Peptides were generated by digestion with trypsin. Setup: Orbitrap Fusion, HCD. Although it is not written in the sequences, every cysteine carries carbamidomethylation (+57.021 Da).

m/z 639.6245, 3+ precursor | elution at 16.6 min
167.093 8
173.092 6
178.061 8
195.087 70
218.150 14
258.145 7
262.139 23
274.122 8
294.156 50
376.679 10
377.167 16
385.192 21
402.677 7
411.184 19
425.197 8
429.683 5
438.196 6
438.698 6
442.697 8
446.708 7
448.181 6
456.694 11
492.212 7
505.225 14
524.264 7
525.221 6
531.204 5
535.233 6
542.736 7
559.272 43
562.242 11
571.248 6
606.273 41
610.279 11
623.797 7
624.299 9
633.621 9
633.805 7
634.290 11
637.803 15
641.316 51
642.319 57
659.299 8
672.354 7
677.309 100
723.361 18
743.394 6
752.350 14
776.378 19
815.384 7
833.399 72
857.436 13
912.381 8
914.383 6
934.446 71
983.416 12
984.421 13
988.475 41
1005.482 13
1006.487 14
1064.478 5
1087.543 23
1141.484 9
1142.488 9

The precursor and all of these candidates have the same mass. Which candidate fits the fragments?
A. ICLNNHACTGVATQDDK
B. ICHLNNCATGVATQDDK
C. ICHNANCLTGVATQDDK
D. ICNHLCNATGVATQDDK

Candidate B.

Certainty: almost certain
Labelled peaks:
173.092: internal AT
258.145: internal TGV
262.139: y2
274.122: b2
376.679: b6++
377.167: y3
411.184: b3
448.181: b7-NH3++
456.694: b7++
492.212: b8++
505.225: y4
524.264: b4
525.221: internal CHLN
542.736: b9++
562.242: b10-H2O++
571.248: b10++
606.273: y5
633.621: precursor-H2O+++
659.299: y6-H2O
677.309: y6
752.350: b6
776.378: y7
815.384: y8-H2O
833.399: y8
912.381: b7
934.446: y9
983.416: b8
984.421: b8 13C
1005.482: y10
1006.487: y10 13C
1141.484: b10
1142.488: b10 13C